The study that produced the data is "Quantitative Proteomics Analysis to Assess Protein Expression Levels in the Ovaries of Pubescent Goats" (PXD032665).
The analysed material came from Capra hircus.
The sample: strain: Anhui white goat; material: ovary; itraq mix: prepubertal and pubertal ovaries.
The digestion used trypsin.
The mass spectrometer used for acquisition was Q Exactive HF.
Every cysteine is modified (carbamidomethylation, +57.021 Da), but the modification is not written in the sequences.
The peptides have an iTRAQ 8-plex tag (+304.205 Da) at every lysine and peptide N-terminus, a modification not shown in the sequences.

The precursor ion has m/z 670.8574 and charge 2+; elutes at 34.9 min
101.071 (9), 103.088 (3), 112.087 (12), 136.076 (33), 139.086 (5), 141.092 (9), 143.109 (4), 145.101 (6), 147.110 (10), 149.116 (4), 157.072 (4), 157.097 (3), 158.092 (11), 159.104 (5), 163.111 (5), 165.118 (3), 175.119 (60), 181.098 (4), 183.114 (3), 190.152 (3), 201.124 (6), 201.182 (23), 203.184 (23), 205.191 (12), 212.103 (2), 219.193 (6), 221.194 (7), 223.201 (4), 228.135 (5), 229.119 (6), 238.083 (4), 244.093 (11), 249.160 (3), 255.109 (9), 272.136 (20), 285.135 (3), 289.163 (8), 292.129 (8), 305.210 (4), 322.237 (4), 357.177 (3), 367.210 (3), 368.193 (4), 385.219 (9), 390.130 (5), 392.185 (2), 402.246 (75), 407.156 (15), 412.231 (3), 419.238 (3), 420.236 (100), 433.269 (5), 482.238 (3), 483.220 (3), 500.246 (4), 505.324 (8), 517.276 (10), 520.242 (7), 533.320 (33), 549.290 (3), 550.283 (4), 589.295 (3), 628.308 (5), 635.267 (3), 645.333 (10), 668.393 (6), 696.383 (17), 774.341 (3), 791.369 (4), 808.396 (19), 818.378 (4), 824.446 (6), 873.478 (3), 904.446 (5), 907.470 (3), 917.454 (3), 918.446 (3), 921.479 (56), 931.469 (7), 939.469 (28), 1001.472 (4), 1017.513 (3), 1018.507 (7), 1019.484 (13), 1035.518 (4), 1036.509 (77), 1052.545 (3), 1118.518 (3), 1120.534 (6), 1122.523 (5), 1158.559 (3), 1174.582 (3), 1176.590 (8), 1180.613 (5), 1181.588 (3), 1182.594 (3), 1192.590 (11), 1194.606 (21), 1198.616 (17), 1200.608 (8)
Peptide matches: {"DIYQDLNR": 0.99}
Theoretical neutral mass: 1339.7039 Da; Precursor error: -2.7 ppm; Bond coverage: 7 of 7; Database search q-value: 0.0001
Peak assignments:
| m/z | ion |
|---|---|
| 175.119 | y1 +R |
| 289.163 | y2 +N |
| 402.246 | y3 +L |
| 517.276 | y4 +D |
| 645.333 | y5 +Q |
| 808.396 | y6 +Y |
| 921.479 | y7 +I |
| 420.236 | b1 +D |
| 533.320 | b2 +I |
| 696.383 | b3 +Y |
| 824.446 | b4 +Q |
| 939.469 | b5 +D |
| 1052.545 | b6 +L |
| 158.092 | y1-NH3 |
| 272.136 | y2-NH3 |
| 385.219 | y3-NH3 |
| 500.246 | y4-NH3 |
| 628.308 | y5-NH3 |
| 791.369 | y6-NH3 |
| 904.446 | y7-NH3 |
| 1035.518 | b6-NH3 |
| 505.324 | a2 |
| 668.393 | a3 |
| 201.124 | internal DL-CO |
| 228.135 | internal LN |
| 229.119 | internal DL |
| 244.093 | internal QD |
| 292.129 | internal YQ |
| 357.177 | internal QDL |
| 407.156 | internal YQD |
| 520.242 | internal IYQD |
| 101.071 | imm Q |
| 112.087 | imm R-NH3 |
| 136.076 | imm Y |